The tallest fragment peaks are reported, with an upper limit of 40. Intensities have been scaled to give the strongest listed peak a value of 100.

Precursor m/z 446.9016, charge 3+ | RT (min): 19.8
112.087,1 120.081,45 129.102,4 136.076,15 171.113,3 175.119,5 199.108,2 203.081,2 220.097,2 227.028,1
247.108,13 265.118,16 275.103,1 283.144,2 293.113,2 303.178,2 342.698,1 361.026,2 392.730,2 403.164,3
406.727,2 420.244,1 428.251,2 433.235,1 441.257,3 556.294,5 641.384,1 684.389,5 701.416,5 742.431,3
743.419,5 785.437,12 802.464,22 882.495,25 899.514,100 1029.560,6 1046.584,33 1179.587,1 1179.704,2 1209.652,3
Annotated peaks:
* 112.087 = R-NH3 immonium
* 120.081 = F immonium
* 136.076 = Y immonium
* 171.113 = internal PT-CO
* 175.119 = y1
* 199.108 = internal PT
* 265.118 = a2
* 275.103 = b2-H2O
* 293.113 = b2
* 303.178 = y2
* 342.698 = y5-NH3^2
* 392.730 = y6-H2O^2
* 441.257 = y7-H2O^2
* 556.294 = y4-NH3
* 684.389 = y5-NH3
* 701.416 = y5
* 785.437 = y6-NH3
* 802.464 = y6
* 882.495 = y7-NH3
* 899.514 = y7
* 1029.560 = y8-NH3
* 1046.584 = y8
* 1209.652 = y9
ID: EYFPTKNRQR
Probability: 99%
Elemental formula: C59H91N19O17 | Monoisotopic mass: 1337.6840 Da | Precursor mass error: -0.8 ppm | Intensity explained: 87% | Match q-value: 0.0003 | Protein's organism: Homo sapiens

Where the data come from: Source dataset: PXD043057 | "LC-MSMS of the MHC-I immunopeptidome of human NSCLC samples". The sample analysed here came from Homo sapiens. Conditions of this sample: material: lung tumor tissue; clinical group: non-small cell lung carcinoma; extract: MHC class I immunoprecipitation (W6/32), eluted peptides. Prep note: protease digestion skipped. The instrument used was orbitrap.